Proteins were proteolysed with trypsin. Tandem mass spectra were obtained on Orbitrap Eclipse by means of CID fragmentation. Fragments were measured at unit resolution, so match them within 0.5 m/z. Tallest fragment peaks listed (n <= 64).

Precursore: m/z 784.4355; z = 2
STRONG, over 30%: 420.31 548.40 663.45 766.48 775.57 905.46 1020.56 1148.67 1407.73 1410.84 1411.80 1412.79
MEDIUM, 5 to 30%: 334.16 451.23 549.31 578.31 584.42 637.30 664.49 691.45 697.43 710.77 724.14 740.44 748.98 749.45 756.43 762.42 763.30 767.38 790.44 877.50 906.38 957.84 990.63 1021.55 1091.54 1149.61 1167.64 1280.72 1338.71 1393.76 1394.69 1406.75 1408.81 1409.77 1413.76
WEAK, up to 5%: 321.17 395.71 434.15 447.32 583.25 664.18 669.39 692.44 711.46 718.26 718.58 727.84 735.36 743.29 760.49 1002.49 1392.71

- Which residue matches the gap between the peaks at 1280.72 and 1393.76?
  Here the gap is 113.04, a match for leucine or isoleucine (L/I) with its residue mass of 113.08.

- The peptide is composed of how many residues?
  A total of 11 residues.

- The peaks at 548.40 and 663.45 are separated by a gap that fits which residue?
  Spacing 115.05 -> aspartate (D), residue mass 115.03.

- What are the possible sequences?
  [+304.2071]-DGTLVDDFLIR
ID confidence: secure, 99%

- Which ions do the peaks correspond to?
  1020.56: b7, 548.40: y4, 663.45: y5, 905.46: b6, 1148.67: y10, 775.57: p-H2O++, 420.31: b1, 1393.76: b10, 691.45: b4, 1280.72: b9, 1021.55: b7 iso1, 1167.64: b8, 549.31: y4 iso1, 990.63: y8, 877.50: y7, 578.31: b3, 790.44: b5, 1394.69: b10 iso1, 1091.54: y9, 906.38: b6 iso1, 760.49: y6-H2O, 692.44: b4 iso1, 1002.49: b7-H2O

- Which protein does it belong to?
  L-2-hydroxyglutarate oxidase (KY5_3857, A0A291QBP2), residues 357 to 367.